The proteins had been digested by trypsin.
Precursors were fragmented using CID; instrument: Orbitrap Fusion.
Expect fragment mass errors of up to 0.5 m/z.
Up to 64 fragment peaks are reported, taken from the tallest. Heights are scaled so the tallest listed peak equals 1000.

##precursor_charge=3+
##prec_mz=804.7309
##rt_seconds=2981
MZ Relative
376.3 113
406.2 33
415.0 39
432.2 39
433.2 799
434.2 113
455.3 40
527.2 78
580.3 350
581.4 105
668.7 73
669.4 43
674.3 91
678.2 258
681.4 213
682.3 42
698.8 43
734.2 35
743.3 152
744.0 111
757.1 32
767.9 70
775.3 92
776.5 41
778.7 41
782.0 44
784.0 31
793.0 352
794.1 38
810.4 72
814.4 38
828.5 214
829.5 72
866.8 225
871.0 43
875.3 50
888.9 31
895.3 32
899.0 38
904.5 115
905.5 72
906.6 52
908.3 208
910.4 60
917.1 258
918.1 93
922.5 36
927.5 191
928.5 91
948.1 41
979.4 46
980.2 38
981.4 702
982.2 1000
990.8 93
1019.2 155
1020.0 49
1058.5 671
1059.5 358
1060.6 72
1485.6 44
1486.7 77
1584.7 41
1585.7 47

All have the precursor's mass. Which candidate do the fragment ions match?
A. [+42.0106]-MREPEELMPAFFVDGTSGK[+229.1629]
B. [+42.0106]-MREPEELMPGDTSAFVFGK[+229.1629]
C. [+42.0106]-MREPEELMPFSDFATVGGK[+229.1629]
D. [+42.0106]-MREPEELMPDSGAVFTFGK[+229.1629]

[+42.0106]-MREPEELMPDSGAVFTFGK[+229.1629], listed as D.

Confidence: almost certain
Explained peaks: [(376.3, "y(1)+"), (433.2, "y(2)+"), (434.2, "y(2)+ M+1"), (580.3, "y(3)+"), (581.4, "y(3)+ M+1"), (678.2, "y(11)++"), (681.4, "y(4)+"), (682.3, "y(4)+ M+1"), (698.8, "b(12)-H2O++"), (743.3, "b(13)++ or y(12)++"), (784.0, "b(14)-H2O++"), (793.0, "b(14)++"), (810.4, "y(5)-H2O+"), (814.4, "b(6)+"), (828.5, "y(5)+"), (829.5, "y(5)+ M+1"), (866.8, "b(15)++"), (908.3, "b(16)-NH3++ or b(16)-H2O++"), (910.4, "b(7)-NH3+"), (917.1, "b(16)++"), (927.5, "y(6)+ or b(7)+"), (981.4, "b(17)-H2O++"), (990.8, "b(17)++"), (1019.2, "b(18)++"), (1058.5, "b(8)+"), (1059.5, "b(8)+ M+1"), (1485.6, "b(13)+"), (1584.7, "b(14)+"), (1585.7, "b(14)+ M+1")]